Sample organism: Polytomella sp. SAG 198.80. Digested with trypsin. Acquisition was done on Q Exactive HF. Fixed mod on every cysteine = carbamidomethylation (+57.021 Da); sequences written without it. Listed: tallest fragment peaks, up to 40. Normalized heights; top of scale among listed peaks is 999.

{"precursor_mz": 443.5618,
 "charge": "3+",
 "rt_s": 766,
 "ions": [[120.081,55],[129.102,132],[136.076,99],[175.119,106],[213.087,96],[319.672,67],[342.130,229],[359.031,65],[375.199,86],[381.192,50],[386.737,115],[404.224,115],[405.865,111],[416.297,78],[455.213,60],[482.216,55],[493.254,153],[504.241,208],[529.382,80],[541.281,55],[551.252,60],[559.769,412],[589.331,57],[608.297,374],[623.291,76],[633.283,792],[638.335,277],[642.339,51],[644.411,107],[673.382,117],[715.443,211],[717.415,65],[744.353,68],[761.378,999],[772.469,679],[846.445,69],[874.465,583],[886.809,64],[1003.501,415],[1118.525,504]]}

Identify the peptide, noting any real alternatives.
#1 IPDELKEEAER, 99%

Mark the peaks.
175.119 [y1]; 213.087 [internal PD]; 342.130 [internal PDE]; 375.199 [y3]; 381.192 [y6(2+)]; 405.865 [y10(3+)]; 455.213 [b4]; 493.254 [y8-H2O(2+)]; 504.241 [y4]; 551.252 [y9-NH3(2+)]; 559.769 [y9(2+)]; 608.297 [y10(2+)]; 633.283 [y5]; 744.353 [y6-NH3]; 761.378 [y6]; 874.465 [y7]; 1003.501 [y8]; 1118.525 [y9]